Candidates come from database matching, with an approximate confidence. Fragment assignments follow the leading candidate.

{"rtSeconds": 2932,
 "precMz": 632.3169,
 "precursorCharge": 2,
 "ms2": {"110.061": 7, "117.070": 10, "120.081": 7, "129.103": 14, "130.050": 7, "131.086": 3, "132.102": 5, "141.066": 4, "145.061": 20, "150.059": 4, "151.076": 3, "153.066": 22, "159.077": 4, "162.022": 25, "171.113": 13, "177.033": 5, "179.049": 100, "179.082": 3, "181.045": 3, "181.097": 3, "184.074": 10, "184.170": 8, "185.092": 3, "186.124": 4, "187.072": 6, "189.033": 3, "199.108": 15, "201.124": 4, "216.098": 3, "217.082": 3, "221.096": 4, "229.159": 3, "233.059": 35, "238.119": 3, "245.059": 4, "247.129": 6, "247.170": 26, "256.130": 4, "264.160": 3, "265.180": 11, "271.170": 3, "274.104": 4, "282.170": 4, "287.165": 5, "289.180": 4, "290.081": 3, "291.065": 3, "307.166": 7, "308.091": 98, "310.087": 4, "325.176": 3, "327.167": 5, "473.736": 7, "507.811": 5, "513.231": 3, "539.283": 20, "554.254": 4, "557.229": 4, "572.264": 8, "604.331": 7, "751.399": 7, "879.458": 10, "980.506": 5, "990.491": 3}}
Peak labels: imm. F at 120.081; y1 at 132.102; a2 at 159.077; b2 at 187.072; y2 at 247.129; a3 at 256.130; b6 at 513.231; y11 2+ at 539.283; y6 at 604.331; y7 at 751.399; y9 at 879.458; y10 at 980.506
Candidate: ADPTGAFGKATDL
How sure: good
PTMs: none
Theoretical neutral mass: 1262.6143 Da
Share of listed intensity explained: 13%
Cleavages seen: 7 of 12
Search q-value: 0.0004
Protein's organism: Mus musculus
Precursor neutral mass: 1262.619 Da
Order taken from the database: A1-D2, G5-A6, G8-T11

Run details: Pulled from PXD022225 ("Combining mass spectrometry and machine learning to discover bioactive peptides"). Biological source: Mus musculus. The spectra come from peptides that were not subjected to protease digestion. Fragmentation | HCD.